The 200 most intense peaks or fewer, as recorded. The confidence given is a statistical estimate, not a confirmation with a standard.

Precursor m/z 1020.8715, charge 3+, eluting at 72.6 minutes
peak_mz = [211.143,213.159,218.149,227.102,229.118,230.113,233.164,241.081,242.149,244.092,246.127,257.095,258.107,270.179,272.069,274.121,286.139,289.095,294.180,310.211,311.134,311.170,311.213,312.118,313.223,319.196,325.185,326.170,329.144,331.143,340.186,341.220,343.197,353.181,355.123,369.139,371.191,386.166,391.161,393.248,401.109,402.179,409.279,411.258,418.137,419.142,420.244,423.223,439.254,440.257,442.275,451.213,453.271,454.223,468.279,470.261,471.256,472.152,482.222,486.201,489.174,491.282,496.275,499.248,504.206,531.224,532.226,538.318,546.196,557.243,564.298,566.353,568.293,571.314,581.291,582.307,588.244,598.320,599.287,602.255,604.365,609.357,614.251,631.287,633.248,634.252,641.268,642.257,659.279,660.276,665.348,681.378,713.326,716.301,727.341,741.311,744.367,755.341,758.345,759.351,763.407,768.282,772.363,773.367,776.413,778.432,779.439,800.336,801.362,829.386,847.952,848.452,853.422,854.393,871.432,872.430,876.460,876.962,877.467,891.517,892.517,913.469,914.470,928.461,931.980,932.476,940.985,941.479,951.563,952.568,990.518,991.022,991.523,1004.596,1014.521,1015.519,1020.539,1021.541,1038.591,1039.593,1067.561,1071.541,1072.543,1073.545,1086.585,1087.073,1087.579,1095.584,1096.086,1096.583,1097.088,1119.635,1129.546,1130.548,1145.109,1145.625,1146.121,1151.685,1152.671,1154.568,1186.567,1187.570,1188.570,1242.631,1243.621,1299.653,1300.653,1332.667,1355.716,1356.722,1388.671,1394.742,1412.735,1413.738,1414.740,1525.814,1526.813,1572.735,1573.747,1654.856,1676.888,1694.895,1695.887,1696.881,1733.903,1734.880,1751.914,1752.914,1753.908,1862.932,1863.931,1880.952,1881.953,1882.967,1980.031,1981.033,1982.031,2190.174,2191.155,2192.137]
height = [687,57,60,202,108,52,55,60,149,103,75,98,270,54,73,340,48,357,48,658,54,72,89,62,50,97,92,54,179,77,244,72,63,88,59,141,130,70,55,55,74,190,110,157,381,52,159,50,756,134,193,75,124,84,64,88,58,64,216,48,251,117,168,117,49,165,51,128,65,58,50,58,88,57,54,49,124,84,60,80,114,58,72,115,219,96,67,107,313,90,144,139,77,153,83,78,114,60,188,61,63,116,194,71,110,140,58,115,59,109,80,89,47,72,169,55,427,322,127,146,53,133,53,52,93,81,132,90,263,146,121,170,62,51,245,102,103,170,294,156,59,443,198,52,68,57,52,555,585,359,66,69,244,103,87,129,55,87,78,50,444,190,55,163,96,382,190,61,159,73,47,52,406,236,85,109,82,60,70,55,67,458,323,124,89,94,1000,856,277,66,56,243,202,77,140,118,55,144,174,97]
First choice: IC(cam)QEAGLVPIVEPEILIDGTHD(cam)LATTAK, probability 85%; alternatively IC(cam)QEAGLVPIVEPEILIDGTH(cam)DLATTAK, probability 5%
Modifications: carbamidomethylation on C2 and carbamidomethylation on D22
Calculated monoisotopic mass: 3059.5849 Da
Error: +2.5 ppm
Bonds covered: 24 of 27
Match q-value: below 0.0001
Source protein: Fructose-bisphosphate aldolase (FbaC5, B7GE67)
Position in protein: 216-243
Precursor neutral mass: 3059.593 Da
Matched peaks (best match):
* 218.149 = y2
* 319.196 = y3
* 420.244 = y4
* 491.282 = y5
* 604.365 = y6
* 776.413 = y7
* 913.469 = y8
* 1014.521 = y9
* 1071.541 = y10
* 1186.567 = y11
* 1299.653 = y12
* 1412.735 = y13
* 1525.814 = y14
* 763.407 = y14(2+)
* 1654.856 = y15
* 1751.914 = y16
* 876.460 = y16(2+)
* 1880.952 = y17
* 940.985 = y17(2+)
* 1980.031 = y18
* 990.518 = y18(2+)
* 2190.174 = y20
* 1095.584 = y20(2+)
* 1145.109 = y21(2+)
* 274.121 = b2
* 402.179 = b3
* 531.224 = b4
* 602.255 = b5
* 659.279 = b6
* 772.363 = b7
* 871.432 = b8
* 499.248 = y9-NH3(2+)
* 1733.903 = y16-H2O
* 1734.880 = y16-NH3
* 1862.932 = y17-H2O
* 931.980 = y17-H2O(2+)
* 1086.585 = y20-H2O(2+)
* 1087.073 = y20-NH3(2+)
* 641.268 = b6-H2O
* 642.257 = b6-NH3
* 755.341 = b7-NH3
* 853.422 = b8-H2O
* 246.127 = a2
* 631.287 = a6
* 744.367 = a7
* 211.143 = int PI
* 213.159 = int LV
* 227.102 = int EP
* 229.118 = int VE
* 230.113 = int QE-CO
* 242.149 = int AGL
* 258.107 = int QE
* 270.179 = int GLV
* 286.139 = int D(cam)L
* 289.095 = int C(cam)Q
* 310.211 = int LVP
* 311.134 = int QEA-H2O
* 326.170 = int VEP
* 329.144 = int QEA
* 340.186 = int PEI
* 341.220 = int AGLV
* 371.191 = int EAGL
* 386.166 = int QEAG
* 409.279 = int VPIV
* 418.137 = int C(cam)QE
* 439.254 = int PIVE
* 453.271 = int PEIL
* 489.174 = int C(cam)QEA
* 566.353 = int PEILI
* 665.348 = int PIVEPE
* 681.378 = int PEILID
* 311.213 = int LVP iso1
* 419.142 = int C(cam)QE iso1
* 440.257 = int PIVE iso1
* 532.226 = b4 iso1
* 773.367 = b7 iso1
* 872.430 = b8 iso1
* 876.962 = y16(2+) iso1
* 877.467 = y16(2+) iso2
* 914.470 = y8 iso1
* 932.476 = y17-H2O(2+) iso1
* 941.479 = y17(2+) iso1
* 991.022 = y18(2+) iso1
* 991.523 = y18(2+) iso2
* 1015.519 = y9 iso1
* 1072.543 = y10 iso1
* 1073.545 = y10 iso2
* 1087.579 = y20-NH3(2+) iso1
* 1096.086 = y20(2+) iso1
* 1096.583 = y20(2+) iso2
* 1097.088 = y20(2+) iso3
* 1187.570 = y11 iso1
* 1188.570 = y11 iso2
* 1300.653 = y12 iso1
* 1413.738 = y13 iso1
* 1414.740 = y13 iso2
* 1526.813 = y14 iso1
* 1752.914 = y16 iso1
* 1753.908 = y16 iso2
* 1863.931 = y17-H2O iso1
* 1881.953 = y17 iso1
* 1882.967 = y17 iso2
* 1981.033 = y18 iso1
* 1982.031 = y18 iso2

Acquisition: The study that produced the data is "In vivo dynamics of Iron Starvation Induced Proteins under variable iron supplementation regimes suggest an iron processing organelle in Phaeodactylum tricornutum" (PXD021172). The sample analysed here came from Phaeodactylum tricornutum. Conditions of this sample: material: cells. The digesting enzyme was trypsin. Acquisition was done on Q Exactive Plus.